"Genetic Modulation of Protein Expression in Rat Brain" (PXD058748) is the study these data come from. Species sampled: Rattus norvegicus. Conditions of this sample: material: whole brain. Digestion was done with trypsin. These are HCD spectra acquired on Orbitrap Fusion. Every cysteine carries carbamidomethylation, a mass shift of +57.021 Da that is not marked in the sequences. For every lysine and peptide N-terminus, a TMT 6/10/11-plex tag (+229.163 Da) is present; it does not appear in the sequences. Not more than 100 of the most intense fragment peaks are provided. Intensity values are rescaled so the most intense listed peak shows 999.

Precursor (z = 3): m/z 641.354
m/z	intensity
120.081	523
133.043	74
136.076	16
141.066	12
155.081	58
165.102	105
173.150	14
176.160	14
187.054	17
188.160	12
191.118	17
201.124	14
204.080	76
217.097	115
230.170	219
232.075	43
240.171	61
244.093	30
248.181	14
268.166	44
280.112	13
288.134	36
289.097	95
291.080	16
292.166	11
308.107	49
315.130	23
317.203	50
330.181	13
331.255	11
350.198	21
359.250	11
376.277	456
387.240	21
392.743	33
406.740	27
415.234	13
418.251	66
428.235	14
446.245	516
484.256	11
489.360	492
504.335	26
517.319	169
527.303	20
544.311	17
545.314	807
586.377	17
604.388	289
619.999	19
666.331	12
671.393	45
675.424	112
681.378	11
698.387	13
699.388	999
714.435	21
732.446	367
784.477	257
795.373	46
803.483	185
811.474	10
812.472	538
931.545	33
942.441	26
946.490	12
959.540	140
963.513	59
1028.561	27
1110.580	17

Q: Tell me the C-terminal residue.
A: Lysine, written K.

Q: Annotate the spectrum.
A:
y1 +K: 376.277
y2 +L: 489.360
y3 +D: 604.388
y4 +A: 675.424
y5 +G: 732.446
y6 +A: 803.483
y7 +C: 963.513
y8 +F: 1110.580
b1 +S: 317.203
b2 +E: 446.245
b3 +V: 545.314
b5 +PG: 699.388
b6 +I: 812.472
b7 +F: 959.540
y1-NH3: 359.250
y3-H2O: 586.377
y5-H2O: 714.435
y7-NH3: 946.490
b2-H2O: 428.235
b3-H2O: 527.303
b5-H2O: 681.378
a2: 418.251
a3: 517.319
a5: 671.393
a6: 784.477
a7: 931.545
int. PG: 155.081
int. CA-CO: 204.080
int. CA: 232.075
int. GAD: 244.093
int. PGI: 268.166
int. FC-CO: 280.112
int. CAG: 289.097
int. FC: 308.107
int. AGAD: 315.130
int. PGIF: 415.234
immonium F: 120.081
immonium C(cam): 133.043
tag ion: 230.170

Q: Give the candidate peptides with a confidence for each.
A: SEVPGIFCAGADLK
ID confidence: very strong, 99%

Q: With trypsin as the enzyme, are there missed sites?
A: No.

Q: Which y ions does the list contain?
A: y1, y2, y3, y4, y5, y6, y7 and y8.

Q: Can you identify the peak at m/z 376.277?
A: Peak at m/z 376.277, assigned y1: the last residue (K), charge 1+.